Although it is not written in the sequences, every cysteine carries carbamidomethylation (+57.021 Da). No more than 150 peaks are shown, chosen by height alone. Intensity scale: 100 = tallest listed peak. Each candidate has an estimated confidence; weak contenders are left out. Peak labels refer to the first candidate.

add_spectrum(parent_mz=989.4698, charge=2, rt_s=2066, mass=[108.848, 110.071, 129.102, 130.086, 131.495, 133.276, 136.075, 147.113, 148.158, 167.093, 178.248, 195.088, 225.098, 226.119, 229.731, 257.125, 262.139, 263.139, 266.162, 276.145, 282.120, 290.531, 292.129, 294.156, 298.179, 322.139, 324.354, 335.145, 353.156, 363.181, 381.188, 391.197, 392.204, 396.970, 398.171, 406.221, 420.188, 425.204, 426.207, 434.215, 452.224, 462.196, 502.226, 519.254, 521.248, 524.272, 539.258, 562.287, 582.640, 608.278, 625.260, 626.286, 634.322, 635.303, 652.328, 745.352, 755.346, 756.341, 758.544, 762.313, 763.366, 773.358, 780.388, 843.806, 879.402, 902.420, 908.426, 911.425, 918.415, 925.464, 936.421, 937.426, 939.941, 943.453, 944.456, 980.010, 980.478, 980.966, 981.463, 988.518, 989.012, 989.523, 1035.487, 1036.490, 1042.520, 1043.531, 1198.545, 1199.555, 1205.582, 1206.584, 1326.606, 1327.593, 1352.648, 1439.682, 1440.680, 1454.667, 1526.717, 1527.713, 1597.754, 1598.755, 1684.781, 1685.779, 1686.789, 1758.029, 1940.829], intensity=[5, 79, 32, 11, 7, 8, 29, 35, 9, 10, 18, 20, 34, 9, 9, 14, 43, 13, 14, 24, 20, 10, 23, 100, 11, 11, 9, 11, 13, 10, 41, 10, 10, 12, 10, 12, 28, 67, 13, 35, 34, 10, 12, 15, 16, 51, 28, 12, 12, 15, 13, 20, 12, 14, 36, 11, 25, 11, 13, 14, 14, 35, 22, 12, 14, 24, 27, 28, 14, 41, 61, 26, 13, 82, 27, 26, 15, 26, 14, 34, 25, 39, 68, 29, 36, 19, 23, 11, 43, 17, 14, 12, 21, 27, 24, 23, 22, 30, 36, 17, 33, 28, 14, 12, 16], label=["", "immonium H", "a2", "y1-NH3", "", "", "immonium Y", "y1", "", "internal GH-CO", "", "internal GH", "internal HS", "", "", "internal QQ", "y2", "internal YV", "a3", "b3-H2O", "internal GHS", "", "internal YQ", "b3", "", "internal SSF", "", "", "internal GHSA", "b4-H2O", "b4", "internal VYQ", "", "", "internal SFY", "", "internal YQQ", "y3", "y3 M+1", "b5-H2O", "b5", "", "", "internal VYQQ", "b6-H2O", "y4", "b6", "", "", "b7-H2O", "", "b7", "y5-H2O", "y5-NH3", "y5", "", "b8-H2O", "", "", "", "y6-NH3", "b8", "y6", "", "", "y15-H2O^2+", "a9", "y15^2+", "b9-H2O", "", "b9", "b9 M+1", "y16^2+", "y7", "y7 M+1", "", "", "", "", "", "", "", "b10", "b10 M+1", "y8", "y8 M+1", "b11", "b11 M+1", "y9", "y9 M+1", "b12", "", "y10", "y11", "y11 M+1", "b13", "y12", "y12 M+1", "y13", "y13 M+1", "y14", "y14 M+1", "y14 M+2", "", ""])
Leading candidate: VGHSASSFYVYQQVYDK - very high
Formula: C91H128N22O28
Monoisotopic mass: 1976.9268 Da
Mass error: -0.9 ppm
Matched intensity: 78%
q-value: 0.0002
Measured neutral mass: 1976.925 Da

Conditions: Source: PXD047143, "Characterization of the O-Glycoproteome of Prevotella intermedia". This sample is of Prevotella intermedia ATCC 25611 = DSM 20706 origin. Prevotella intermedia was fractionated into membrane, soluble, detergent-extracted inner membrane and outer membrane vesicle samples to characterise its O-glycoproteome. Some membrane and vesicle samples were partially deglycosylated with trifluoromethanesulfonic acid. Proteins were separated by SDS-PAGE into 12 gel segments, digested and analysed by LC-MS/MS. Sample details: strain: ATCC 25611. Digestion of the proteins employed trypsin. Acquired on Orbitrap Fusion Lumos.